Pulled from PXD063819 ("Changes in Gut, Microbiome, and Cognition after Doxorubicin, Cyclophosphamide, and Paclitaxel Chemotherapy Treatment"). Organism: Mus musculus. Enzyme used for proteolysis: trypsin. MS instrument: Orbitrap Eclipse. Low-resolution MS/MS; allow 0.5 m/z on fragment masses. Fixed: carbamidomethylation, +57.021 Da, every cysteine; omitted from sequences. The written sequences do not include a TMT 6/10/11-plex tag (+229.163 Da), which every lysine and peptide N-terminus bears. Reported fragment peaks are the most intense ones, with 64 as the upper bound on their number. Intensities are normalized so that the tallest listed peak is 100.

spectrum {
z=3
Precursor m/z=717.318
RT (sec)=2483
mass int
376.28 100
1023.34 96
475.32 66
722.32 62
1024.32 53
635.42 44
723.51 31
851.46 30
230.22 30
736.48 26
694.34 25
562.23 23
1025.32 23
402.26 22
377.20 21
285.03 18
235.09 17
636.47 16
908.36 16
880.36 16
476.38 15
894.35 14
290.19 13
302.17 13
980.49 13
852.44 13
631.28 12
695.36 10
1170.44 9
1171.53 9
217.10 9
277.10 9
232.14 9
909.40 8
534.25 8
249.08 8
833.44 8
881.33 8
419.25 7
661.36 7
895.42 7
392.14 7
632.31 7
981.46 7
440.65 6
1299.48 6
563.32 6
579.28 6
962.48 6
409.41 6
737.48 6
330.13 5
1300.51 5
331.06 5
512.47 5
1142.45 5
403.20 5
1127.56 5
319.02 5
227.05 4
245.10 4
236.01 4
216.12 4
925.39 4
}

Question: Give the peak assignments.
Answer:
376.28 → y1
377.20 → y1 isotope
402.26 → b2
403.20 → b2 isotope
475.32 → y2
476.38 → y2 isotope
534.25 → a3
562.23 → b3
563.32 → b3 isotope
635.42 → y3
636.47 → y3 isotope
722.32 → b4
723.51 → b4 isotope
736.48 → y4
737.48 → y4 isotope
833.44 → y5-H2O
851.46 → y5
852.44 → y5 isotope
880.36 → a5
908.36 → b5
909.40 → b5 isotope
962.48 → y6-H2O
980.49 → y6
981.46 → y6 isotope
1023.34 → b6
1024.32 → b6 isotope
1127.56 → y7
1170.44 → b7
1299.48 → b8
1300.51 → b8 isotope

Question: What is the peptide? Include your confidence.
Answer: GDCCWDFEDTCVK
Estimated probability: 99%

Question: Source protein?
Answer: Ectonucleotide pyrophosphatase/phosphodiesterase family member 3 (Enpp3, Q6DYE8), residues 79 to 91.